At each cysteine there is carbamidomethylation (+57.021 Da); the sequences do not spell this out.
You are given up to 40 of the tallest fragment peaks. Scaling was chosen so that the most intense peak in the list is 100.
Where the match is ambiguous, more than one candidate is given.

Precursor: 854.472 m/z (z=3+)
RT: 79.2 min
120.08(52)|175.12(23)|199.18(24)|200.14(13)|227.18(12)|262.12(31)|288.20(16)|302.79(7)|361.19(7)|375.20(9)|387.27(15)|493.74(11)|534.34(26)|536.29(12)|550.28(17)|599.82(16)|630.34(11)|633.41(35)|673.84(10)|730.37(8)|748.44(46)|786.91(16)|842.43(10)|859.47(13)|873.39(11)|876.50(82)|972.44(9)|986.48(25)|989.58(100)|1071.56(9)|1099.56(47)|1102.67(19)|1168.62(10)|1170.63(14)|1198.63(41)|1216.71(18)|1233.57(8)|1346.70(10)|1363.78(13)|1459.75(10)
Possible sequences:
- LICSRPDSGLVFNILQDVFVLR (prob. 0.99)
Monoisotopic mass: 2560.3836 Da
Explained intensity: 90%
Backbone bonds with an ion: 16 of 21
Neutral mass: 2560.394 Da
Stretches of unproven order: C3-R5, P6-D7, S8-G9
Identified fragments:
ion	m/z
imm(F)	120.08
y1	175.12
a2	199.18
b2	227.18
FN internal	262.12
y2	288.20
VFN internal	361.19
FNI internal	375.20
y3	387.27
b9(2+)	493.74
y4	534.34
b10(2+)	550.28
b11(2+)	599.82
b5	630.34
y5	633.41
b13(2+)	730.37
y6	748.44
b14(2+)	786.91
b7	842.43
y7-NH3	859.47
y7	876.50
b9	986.48
y8	989.58
a10	1071.56
b10	1099.56
y9	1102.67
a11	1170.63
b11	1198.63
y10	1216.71
y11	1363.78
b13	1459.75

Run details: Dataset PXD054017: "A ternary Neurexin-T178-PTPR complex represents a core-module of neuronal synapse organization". Species in the dataset: Mus musculus and Rattus norvegicus. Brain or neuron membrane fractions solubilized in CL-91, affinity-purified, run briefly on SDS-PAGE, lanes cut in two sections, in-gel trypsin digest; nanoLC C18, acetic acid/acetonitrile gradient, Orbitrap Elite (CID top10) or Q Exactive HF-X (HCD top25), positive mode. The protease used was trypsin. Fragmentation = HCD.